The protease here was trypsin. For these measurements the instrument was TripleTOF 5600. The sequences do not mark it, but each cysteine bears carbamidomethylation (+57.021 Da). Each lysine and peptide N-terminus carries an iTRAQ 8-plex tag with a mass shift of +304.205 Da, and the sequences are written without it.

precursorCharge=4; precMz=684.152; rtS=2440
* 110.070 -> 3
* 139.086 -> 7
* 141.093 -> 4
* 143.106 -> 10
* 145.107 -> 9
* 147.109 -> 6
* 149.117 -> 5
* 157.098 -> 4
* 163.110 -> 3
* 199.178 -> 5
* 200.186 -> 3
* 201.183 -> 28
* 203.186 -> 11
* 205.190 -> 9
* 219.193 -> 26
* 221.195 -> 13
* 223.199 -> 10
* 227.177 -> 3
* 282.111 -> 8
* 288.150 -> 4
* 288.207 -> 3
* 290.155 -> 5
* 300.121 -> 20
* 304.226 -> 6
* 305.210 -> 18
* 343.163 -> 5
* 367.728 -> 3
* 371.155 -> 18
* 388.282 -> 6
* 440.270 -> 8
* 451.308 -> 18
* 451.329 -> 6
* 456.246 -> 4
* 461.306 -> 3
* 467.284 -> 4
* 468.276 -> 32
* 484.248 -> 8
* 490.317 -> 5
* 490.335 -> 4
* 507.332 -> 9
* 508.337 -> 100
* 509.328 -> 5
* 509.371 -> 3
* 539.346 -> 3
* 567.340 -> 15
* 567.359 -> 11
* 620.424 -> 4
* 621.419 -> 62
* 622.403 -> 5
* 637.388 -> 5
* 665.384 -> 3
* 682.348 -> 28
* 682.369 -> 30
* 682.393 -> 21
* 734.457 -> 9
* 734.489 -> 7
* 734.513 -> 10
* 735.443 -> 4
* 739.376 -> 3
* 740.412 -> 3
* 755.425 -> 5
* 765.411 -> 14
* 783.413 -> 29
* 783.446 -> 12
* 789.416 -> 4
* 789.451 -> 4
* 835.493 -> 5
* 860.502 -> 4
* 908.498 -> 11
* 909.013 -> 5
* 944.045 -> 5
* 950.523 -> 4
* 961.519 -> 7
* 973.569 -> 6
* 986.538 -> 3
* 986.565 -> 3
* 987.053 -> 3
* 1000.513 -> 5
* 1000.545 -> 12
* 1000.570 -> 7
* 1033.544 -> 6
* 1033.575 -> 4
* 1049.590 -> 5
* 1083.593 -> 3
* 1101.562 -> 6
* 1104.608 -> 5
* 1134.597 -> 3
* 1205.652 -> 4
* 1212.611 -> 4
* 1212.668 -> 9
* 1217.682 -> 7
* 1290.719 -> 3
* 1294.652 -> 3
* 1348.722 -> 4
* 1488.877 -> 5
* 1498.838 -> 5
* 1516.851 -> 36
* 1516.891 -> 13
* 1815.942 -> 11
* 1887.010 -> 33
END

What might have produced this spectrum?
YVDTPFGKPSDALILGK
Posterior probability: 99%
Also possible: -

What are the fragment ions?
305.21 [intact tag], 371.16 [int PSDA], 451.31 [y6-NH3++], 468.28 [b1], 508.34 [y2], 539.35 [a2], 567.34 [b2], 621.42 [y3], 682.37 [b3], 734.51 [y4], 755.43 [a4], 765.41 [b4-H2O], 783.41 [b4], 908.50 [b11++], 1000.55 [b13++], 1104.61 [b15-H2O++], 1498.84 [b8-H2O], 1516.85 [b8], 1815.94 [b11], 1887.01 [b12]